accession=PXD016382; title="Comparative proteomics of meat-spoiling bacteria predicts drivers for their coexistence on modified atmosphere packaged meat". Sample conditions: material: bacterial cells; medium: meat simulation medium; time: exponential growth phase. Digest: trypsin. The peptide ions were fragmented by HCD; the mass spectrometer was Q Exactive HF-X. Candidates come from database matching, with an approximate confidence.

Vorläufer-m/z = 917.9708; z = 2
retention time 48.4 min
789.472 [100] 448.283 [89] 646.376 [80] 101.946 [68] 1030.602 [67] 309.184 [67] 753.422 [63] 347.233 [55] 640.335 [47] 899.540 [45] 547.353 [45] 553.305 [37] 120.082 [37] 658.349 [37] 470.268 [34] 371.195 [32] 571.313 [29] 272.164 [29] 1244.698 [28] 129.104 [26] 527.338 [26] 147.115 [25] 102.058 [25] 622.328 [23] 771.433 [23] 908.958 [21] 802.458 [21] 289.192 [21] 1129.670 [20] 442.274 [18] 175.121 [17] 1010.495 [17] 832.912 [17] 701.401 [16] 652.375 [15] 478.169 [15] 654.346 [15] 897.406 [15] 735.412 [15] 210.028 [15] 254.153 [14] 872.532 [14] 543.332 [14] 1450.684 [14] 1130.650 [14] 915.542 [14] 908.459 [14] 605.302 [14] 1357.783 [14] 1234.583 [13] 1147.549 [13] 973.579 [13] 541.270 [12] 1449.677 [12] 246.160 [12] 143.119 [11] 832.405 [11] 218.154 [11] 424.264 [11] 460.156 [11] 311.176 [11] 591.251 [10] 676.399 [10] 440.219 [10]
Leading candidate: GGESM[+15.9949]IDVGTGSGVLAVAAK
Certainty: 90%
PTMs: oxidation on M5 | Molecular formula: C76H131N21O29S | Calculated monoisotopic mass: 1833.9142 Da | Explained intensity: 20% | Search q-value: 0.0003 | Precursor neutral mass: 1833.927 Da
Peaks accounted for: y1 = 147.115 | y2 = 218.154 | y3 = 289.192 | y10 = 872.532 | y11 = 973.579 | y12 = 1030.602 | y13 = 1129.670 | y14 = 1244.698 | y15 = 1357.783 | b5 = 478.169 | b6 = 591.251 | y1-H2O = 129.104 | y3-NH3 = 272.164 | y5-NH3 = 442.274 | b5-H2O = 460.156 | immonium E = 102.058